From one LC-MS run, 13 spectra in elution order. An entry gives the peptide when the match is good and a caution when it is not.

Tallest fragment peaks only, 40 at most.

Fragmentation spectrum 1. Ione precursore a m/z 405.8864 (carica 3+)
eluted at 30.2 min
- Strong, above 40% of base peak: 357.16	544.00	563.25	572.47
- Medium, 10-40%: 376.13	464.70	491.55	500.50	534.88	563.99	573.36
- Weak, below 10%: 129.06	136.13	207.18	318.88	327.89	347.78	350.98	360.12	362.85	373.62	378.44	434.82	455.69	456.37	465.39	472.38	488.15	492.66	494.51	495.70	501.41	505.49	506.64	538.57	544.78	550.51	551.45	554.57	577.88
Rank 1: AGSAEYIKTFK as its M+1 isotope, 99%
Matched intensity: 45% | Stretches of unproven order: E5-Y6, I7-K11
Assignments: 136.13 = immonium Y | 318.88 = y5^2 | 455.69 = y7-H2O^2 | 464.70 = y7^2 | 491.55 = y8-H2O^2 | 500.50 = y8^2 | 534.88 = b10^2 or y9-H2O^2 | 544.00 = y9^2 | 572.47 = y10^2

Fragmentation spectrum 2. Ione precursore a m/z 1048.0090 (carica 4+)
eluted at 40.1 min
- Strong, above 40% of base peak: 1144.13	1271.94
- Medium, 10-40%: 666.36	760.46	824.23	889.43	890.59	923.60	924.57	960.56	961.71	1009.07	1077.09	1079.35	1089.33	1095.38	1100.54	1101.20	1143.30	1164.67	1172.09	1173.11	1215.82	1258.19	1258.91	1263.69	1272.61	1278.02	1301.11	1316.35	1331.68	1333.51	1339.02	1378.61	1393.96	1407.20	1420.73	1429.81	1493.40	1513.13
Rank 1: LQQGHNTQQEPTAQQRPLTQQEPFAQNEAESQQELR as its M+1 isotope, 60%; else LQQGHNTQQEPTAQ[Deamidated]QRPLTQQEPFAQNEAESQQELR, 10%; else LQQGHNTQQEPTAQQ[Deamidated]RPLTQQEPFAQNEAESQQELR, 5%
Assignments (best match): 666.36 = y11^2 | 760.46 = y6 | 824.23 = y14^2 | 889.43 = y7 | 890.59 = y7 iso1 | 923.60 = b16^2 | 960.56 = y8 | 961.71 = y8 iso1 | 1009.07 = y26^3 | 1077.09 = b28^3 | 1079.35 = b19^2 | 1143.30 = b20^2 | 1164.67 = b10 | 1172.09 = y20^2 | 1258.19 = b33^3 | 1271.94 = b22^2 | 1301.11 = b34^3 | 1316.35 = y34^3 | 1331.68 = y11 | 1339.02 = b35^3 | 1378.61 = y23^2 | 1393.96 = b24^2 | 1493.40 = b26^2 | 1513.13 = y26^2

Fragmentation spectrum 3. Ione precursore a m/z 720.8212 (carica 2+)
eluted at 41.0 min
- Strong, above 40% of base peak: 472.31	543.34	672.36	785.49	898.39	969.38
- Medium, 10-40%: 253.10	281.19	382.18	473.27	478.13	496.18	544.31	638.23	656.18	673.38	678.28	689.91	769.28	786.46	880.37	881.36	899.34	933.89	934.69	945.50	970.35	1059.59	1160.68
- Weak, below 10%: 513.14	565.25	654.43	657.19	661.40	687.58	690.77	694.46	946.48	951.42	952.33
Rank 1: C[Pyro-carbamidomethyl]HTNC[Carbamidomethyl]LEAPLSR, 75%
Assignments: 253.10 = a2 | 281.19 = b2 | 382.18 = b3 | 472.31 = y4 | 478.13 = b4-H2O | 496.18 = b4 | 543.34 = y5 | 544.31 = y5 iso1 | 638.23 = b5-H2O | 654.43 = y6-H2O | 656.18 = b5 | 657.19 = b5 iso1 | 672.36 = y6 | 673.38 = y6 iso1 | 769.28 = b6 | 785.49 = y7 | 786.46 = y7 iso1 | 880.37 = b7-H2O | 881.36 = b7-NH3 | 898.39 = b7 | 899.34 = b7 iso1 | 945.50 = y8 | 946.48 = y8 iso1 | 951.42 = b8-H2O | 952.33 = b8-NH3 | 969.38 = b8 | 970.35 = b8 iso1 | 1059.59 = y9 | 1160.68 = y10

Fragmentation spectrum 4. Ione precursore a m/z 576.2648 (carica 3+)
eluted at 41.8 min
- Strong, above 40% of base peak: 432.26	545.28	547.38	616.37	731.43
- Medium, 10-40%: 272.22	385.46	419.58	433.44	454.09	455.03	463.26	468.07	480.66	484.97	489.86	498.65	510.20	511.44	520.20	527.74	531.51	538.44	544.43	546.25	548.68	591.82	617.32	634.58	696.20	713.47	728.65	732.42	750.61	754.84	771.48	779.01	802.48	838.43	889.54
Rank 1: C[Pyro-carbamidomethyl]WKHTAASADALC[Carbamidomethyl]PR, 70%
Assignments: 272.22 = y2 | 432.26 = y3 | 433.44 = y3 iso1 | 463.26 = b8^2 | 489.86 = b9-H2O^2 | 545.28 = y4 | 546.25 = y4 iso1 | 547.38 = b10-H2O^2 | 591.82 = b11^2 | 616.37 = y5 | 617.32 = y5 iso1 | 728.65 = b13^2 | 731.43 = y6 | 732.42 = y6 iso1 | 802.48 = y7 | 838.43 = b7 | 889.54 = y8

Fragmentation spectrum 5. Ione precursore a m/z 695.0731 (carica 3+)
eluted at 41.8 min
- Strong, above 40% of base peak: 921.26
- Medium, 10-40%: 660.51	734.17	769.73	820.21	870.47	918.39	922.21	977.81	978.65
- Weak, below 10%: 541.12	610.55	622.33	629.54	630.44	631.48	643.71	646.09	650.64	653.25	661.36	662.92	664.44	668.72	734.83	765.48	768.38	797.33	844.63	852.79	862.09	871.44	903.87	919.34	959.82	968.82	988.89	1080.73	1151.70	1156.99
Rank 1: KITTTAPFAAPQRPQLITK as its M+1 isotope, 98%
Matched intensity: 53% | Stretches of unproven order: P7-A9, P11-I17, T18-K19
Assignments: 734.17 = y13^2 | 769.73 = y14^2 | 820.21 = y15^2 | 870.47 = y16^2 | 918.39 = b17^2 | 921.26 = y17^2 | 977.81 = y18^2 | 1080.73 = y9 | 1151.70 = y10

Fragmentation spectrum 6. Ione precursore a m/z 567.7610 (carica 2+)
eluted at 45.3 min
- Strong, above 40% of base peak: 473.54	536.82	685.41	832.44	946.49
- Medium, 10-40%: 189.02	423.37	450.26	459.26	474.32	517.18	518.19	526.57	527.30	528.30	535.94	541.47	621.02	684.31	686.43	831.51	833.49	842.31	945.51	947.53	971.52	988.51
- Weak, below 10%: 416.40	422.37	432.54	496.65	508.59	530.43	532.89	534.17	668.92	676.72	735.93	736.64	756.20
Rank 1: TSNFN[Deamidated]M[Oxidation]YLK, 90%; else TSN[Deamidated]FNM[Oxidation]YLK, 10%
Matched intensity: 48% | Stretches of unproven order: T1-S2, N5-M6, Y7-L8
Assignments (best match): 189.02 = b2 | 423.37 = y3 | 450.26 = b4 | 473.54 = y7^2 | 684.31 = a6 | 685.41 = y5 | 686.43 = y5 iso1 | 832.44 = y6 | 833.49 = y6 iso1 | 946.49 = y7 | 947.53 = y7 iso1 | 971.52 = b8-NH3 | 988.51 = b8

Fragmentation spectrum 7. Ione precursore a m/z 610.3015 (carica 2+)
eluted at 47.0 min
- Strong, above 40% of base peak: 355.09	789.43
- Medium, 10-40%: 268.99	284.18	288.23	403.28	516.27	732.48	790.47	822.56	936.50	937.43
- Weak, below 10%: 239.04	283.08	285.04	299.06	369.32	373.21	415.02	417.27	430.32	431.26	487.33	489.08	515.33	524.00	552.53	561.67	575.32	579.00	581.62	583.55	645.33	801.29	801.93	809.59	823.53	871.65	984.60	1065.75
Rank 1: GPQ[Deamidated]FGSEVELR, 95%
Matched intensity: 44% | Stretches of unproven order: G1-Q3, L10-R11
Assignments: 284.18 = b3 | 288.23 = y2 | 403.28 = a4 | 417.27 = y3 | 431.26 = b4 | 516.27 = y4 | 575.32 = b6 | 645.33 = y5 | 732.48 = y6 | 789.43 = y7 | 790.47 = y7 iso1 | 936.50 = y8 | 937.43 = y8 iso1

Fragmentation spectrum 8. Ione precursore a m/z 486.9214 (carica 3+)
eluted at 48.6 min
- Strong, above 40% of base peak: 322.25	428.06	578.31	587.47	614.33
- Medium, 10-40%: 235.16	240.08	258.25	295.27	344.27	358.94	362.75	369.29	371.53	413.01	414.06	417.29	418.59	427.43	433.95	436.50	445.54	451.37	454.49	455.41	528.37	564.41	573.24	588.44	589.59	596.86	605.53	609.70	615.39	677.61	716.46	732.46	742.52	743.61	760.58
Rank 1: RFIAVEQEYFR as its M+1 isotope, 90%
Matched intensity: 36% | Stretches of unproven order: R1-I3, A4-V5, E8-Y9, F10-R11
Assignments: 322.25 = y2 | 358.94 = b6^2 | 417.29 = b3 | 436.50 = y6^2 | 587.47 = b5 | 588.44 = b5 iso1 | 614.33 = y4 | 615.39 = y4 iso1 | 716.46 = b6 | 742.52 = y5

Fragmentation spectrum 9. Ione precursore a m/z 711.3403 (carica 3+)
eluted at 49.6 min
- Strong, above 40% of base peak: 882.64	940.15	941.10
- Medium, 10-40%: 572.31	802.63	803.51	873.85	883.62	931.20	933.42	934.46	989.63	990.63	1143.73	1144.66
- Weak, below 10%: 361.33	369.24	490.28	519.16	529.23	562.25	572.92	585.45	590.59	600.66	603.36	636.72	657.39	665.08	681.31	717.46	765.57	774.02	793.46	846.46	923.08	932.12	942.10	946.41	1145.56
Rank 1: GPVDC[Carbamidomethyl]GW[Dioxidation]GKPISENLESVR, 90%
Matched intensity: 64% | Stretches of unproven order: G1-P2, G8-K9, P10-I11, S17-R19
Assignments: 361.33 = y3 | 369.24 = b4 | 490.28 = y4 | 529.23 = b5 | 572.31 = y10^2 | 585.45 = y5-H2O | 603.36 = y5 | 665.08 = y12^2 | 717.46 = y6 | 774.02 = y13^2 | 793.46 = y14-H2O^2 | 802.63 = y14^2 | 846.46 = y7 | 882.64 = y15^2 | 931.20 = y16-H2O^2 | 933.42 = y8 | 934.46 = y8 iso1 | 940.15 = y16^2 | 989.63 = y17^2 | 1143.73 = y10

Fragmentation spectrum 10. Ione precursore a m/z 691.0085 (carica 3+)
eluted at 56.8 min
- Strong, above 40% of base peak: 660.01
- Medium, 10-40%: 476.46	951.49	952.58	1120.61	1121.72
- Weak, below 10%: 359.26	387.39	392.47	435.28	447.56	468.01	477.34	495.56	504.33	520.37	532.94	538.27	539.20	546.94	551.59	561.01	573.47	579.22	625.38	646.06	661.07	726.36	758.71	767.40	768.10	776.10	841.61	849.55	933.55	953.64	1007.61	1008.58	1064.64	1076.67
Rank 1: N[Deamidated]GSYRDTVLLPQTSFPM[Oxidation]K, 75%; else N[Deamidated]GSYRDTVLLPQTSFP[Oxidation]MK, 5%
Assignments (best match): 476.46 = y8^2 | 504.33 = b9^2 | 520.37 = y4-H2O | 532.94 = y9^2 | 538.27 = y4 | 561.01 = b10^2 | 579.22 = b5 | 625.38 = y5 | 726.36 = y6 | 933.55 = y8-H2O | 951.49 = y8 | 952.58 = y8 iso1 | 1007.61 = b9 | 1064.64 = y9 | 1120.61 = b10

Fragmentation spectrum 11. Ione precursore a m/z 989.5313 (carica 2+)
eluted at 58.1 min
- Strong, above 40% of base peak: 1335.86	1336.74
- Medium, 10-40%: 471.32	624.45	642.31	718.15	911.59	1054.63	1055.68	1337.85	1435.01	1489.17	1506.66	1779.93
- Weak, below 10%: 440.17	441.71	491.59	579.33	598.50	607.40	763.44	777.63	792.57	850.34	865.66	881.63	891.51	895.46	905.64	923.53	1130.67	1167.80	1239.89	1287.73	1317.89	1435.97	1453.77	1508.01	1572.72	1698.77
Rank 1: TPSEQVPALGPVSGSVPLNK as its M+1 isotope, 70%
Assignments: 471.32 = y4 | 624.45 = b6-H2O | 642.31 = b6 | 718.15 = y15^2 | 792.57 = b8-H2O | 895.46 = a9 | 905.64 = b9-H2O | 923.53 = b9 | 1054.63 = y11 | 1055.68 = y11 iso1 | 1167.80 = y12 | 1317.89 = y14-H2O | 1335.86 = y14 | 1336.74 = y14 iso1 | 1435.01 = y15 | 1435.97 = y15 iso1 | 1506.66 = b16

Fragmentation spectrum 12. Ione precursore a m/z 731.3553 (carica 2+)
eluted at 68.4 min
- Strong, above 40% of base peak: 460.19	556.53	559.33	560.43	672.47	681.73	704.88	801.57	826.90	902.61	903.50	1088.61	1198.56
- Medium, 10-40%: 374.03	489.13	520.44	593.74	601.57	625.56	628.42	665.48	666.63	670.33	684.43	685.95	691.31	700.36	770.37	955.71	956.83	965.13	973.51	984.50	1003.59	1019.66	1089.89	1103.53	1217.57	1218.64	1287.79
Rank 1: N[Deamidated]EEDATELVTLAR, 95%
Matched intensity: 51% | Stretches of unproven order: N1-E2, L11-A12
Assignments: 374.03 = b3 | 460.19 = y4 | 489.13 = b4 | 559.33 = y5 | 672.47 = y6 | 801.57 = y7 | 902.61 = y8 | 903.50 = b8 | 955.71 = y9-H2O | 973.51 = y9 | 984.50 = b9-H2O | 1088.61 = y10 | 1103.53 = b10 | 1198.56 = b11-H2O | 1217.57 = y11 | 1218.64 = y11 iso1 | 1287.79 = b12

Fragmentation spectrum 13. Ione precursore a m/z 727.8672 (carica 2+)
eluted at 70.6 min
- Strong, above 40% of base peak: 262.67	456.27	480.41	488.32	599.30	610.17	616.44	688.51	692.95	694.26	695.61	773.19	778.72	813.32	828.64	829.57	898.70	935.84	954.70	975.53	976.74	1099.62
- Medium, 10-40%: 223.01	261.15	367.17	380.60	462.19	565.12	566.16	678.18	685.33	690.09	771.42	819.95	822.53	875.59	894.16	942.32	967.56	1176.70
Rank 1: N[Deamidated]YNSFVLQNLNK, 70%; else NYN[Deamidated]SFVLQNLNK, 25%
Assignments (best match): 261.15 = y2 or b2-H2O | 462.19 = b4-H2O | 480.41 = b4 | 488.32 = y4 | 616.44 = y5 | 822.53 = b7-NH3 | 828.64 = y7 | 829.57 = y7 iso1 | 967.56 = b8 | 975.53 = y8 | 1176.70 = y10

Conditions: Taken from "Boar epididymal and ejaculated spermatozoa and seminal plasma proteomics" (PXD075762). organism=Sus scrofa domesticus. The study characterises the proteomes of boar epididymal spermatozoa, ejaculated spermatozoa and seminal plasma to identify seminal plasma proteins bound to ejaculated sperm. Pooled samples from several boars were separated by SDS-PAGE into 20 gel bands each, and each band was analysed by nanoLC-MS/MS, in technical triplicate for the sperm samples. The sample: strain: Pietrain; material: ejaculated spermatozoa; health: mature fertile; fraction: gel band 3; extract: SDS extraction, SDS-PAGE in-gel tryptic digest. The proteins had been digested by trypsin. Instrument: LTQ Orbitrap Velos, CID. Fragments were measured at unit resolution, so match them within 0.5 m/z.